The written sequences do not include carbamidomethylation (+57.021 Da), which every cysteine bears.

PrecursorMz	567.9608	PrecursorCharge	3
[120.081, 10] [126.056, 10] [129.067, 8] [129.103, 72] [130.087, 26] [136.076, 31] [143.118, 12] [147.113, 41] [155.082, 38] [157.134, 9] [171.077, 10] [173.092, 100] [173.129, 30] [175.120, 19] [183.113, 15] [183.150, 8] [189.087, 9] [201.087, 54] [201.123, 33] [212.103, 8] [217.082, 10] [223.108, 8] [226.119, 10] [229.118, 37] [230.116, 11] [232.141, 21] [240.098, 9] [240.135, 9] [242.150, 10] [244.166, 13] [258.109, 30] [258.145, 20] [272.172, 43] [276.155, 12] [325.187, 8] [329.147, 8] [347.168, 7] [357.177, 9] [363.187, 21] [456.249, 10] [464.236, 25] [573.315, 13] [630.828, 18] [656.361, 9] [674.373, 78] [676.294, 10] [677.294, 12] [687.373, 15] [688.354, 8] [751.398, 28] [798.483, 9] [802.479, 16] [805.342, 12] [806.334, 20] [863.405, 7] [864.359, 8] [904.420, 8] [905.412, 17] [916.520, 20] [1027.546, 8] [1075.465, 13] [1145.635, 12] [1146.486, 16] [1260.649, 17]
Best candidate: AEGAIDTQNKPITSEK - very high
Formula: C71H120N20O28; Mass error: +1.5 ppm; Backbone bonds with an ion: 12 of 15; From protein: ATP-dependent 6-phosphofructokinase, platelet type (PFKP, Q01813); Protein positions: 272-287
Fragment ions: 129.067 [internal GA], 129.103 [y1-H2O], 130.087 [y1-NH3], 147.113 [y1], 171.077 [internal TS-H2O], 173.092 [a2], 189.087 [internal TS], 201.087 [b2], 201.123 [internal ID-CO], 217.082 [internal DT], 229.118 [internal ID], 230.116 [a3], 240.098 [b3-H2O], 242.150 [internal GAI], 258.109 [b3], 258.145 [y2-H2O], 276.155 [y2], 329.147 [b4], 357.177 [internal GAID], 363.187 [y3], 464.236 [y4], 573.315 [y10++], 630.828 [y11++], 656.361 [y6-H2O], 674.373 [y6], 687.373 [y12++], 751.398 [y14++], 802.479 [y7], 916.520 [y8], 1027.546 [y9-NH3], 1145.635 [y10], 1260.649 [y11]

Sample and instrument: The sample was sourced from Homo sapiens. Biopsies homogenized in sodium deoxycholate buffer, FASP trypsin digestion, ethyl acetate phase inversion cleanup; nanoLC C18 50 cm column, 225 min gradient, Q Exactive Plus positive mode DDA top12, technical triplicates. Recorded for this sample: material: colon mucosa biopsy (sigmoid); clinical group: ulcerative colitis (non-inflamed tissue); method: nanoLC C18, Q Exactive Plus, positive DDA, label-free. MS2 fragmentation method: HCD.